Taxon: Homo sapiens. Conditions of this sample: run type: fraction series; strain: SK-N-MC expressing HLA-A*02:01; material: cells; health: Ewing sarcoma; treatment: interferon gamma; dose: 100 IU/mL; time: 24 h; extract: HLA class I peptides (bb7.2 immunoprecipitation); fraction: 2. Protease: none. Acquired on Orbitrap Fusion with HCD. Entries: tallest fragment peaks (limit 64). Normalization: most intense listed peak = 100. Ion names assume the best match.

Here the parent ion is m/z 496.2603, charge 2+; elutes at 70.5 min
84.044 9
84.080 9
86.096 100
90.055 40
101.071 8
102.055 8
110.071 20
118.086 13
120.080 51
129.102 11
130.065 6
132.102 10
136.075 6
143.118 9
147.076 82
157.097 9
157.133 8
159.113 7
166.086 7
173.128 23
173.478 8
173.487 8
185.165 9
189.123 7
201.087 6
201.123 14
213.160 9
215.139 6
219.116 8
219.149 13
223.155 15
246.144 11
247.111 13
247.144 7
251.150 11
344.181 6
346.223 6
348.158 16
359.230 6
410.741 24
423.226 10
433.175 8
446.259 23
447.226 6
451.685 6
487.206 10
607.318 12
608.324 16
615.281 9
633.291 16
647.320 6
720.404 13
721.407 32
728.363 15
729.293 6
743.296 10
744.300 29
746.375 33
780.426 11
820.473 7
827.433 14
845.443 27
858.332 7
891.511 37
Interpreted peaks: 90.055: y1 | 147.076: y2 | 246.144: y3 | 359.230: y4 | 201.123: b2 | 348.158: b3 | 447.226: b4 | 633.291: b6 | 746.375: b7 | 845.443: b8 | 615.281: b6-H2O | 728.363: b7-H2O | 827.433: b8-H2O | 173.128: a2 | 129.102: int(VG-CO) | 157.097: int(VG) | 185.165: int(LV-CO) | 213.160: int(LV) | 219.116: int(VM[+15.9949]-CO) | 247.111: int(VM[+15.9949]) | 433.175: int(M[+15.9949]VGE) | 84.044: imm E-H2O | 86.096: imm L/I | 102.055: imm E
Leading candidate: TVM[+15.9949]VGELVGA (0.99)
Modified residues: oxidation on M3 | Formula: C42H74N10O15S | Calculated monoisotopic mass: 990.5056 Da | Backbone bonds with an ion: 7 of 9 | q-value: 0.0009 | Protein match: Nucleolar protein 58 (NOP58, Q9Y2X3) | Precursor neutral mass: 990.506 Da | Stretches of unproven order: T1-V2, G5-E6